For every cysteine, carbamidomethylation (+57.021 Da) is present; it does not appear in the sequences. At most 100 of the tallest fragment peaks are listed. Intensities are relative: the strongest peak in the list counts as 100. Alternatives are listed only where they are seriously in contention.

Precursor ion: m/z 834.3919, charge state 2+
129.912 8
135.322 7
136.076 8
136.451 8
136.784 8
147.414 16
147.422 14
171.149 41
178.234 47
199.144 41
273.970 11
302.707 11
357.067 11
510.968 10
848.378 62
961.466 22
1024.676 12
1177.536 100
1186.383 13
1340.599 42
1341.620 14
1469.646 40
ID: VVEYSELTDEQAER - 0.90
Modified residues: none
Mass error: +0.4 ppm
Source protein: UDP-N-acetylglucosamine diphosphorylase (LOC113492262, A0A7E5VB32)
Precursor neutral mass: 1666.769 Da
Identified fragments: Y immonium (136.08) | a(2) (171.15) | b(2) (199.14) | y(7) (848.38) | y(8) (961.47) | y(10) (1177.54) | y(11) (1340.60) | y(12) (1469.65)

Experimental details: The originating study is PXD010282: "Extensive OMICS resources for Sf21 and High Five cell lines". Species listed for the study: Spodoptera frugiperda and Trichoplusia ni. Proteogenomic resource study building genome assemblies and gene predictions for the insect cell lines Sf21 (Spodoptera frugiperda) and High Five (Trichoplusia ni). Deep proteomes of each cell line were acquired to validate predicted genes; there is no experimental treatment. Recorded for this sample: strain: High Five; material: cells; extract: tryptic peptides, high pH reversed-phase prefractionated; method: MaxQuant Andromeda peak list, HCD FTMS. For digestion, trypsin was used. Multiply charged fragments may be listed at their singly charged m/z, since the data were charge-deconvoluted.